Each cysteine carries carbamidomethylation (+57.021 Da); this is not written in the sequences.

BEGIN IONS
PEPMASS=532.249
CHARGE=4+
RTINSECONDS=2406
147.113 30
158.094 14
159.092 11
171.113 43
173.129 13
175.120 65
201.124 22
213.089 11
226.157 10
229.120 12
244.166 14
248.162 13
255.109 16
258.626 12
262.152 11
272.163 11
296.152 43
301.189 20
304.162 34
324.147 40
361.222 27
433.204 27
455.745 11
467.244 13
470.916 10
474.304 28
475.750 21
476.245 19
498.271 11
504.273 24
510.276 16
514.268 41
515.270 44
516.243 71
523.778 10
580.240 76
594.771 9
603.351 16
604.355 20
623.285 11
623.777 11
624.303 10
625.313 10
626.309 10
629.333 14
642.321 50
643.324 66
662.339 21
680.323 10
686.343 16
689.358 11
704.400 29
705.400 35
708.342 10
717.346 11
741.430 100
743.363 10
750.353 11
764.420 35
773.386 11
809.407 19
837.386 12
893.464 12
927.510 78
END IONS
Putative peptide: AVLDNPHHGFSNSGIM[Oxidation]EER
Certainty: strong, 90%
Could also be: -
Mods: oxidation on M16 | Molecular formula: C89H136N28O31S | Theoretical neutral mass: 2124.9647 Da | Intensity explained: 23% | Protein's organism: Homo sapiens | Precursor neutral mass: 2124.967 Da
Marked peaks: y1 (175.12); y2 (304.16); y3 (433.20); y4 (580.24); y6 (750.35); y7 (837.39); b2 (171.11); y1-NH3 (158.09); y4-CH4SO (516.24); y7-CH4SO (773.39)

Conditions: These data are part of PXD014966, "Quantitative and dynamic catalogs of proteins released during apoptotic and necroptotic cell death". Sample source (organism): Homo sapiens. Urea denaturation and sonication, DTT reduction, iodoacetamide alkylation, LysC/trypsin overnight digestion, C18 StageTip cleanup; label-free LC-MS/MS on Orbitrap instruments. Sample details: time: 7 h; method: label-free. Enzymatic digestion was performed using trypsin. MS/MS fragmentation: HCD.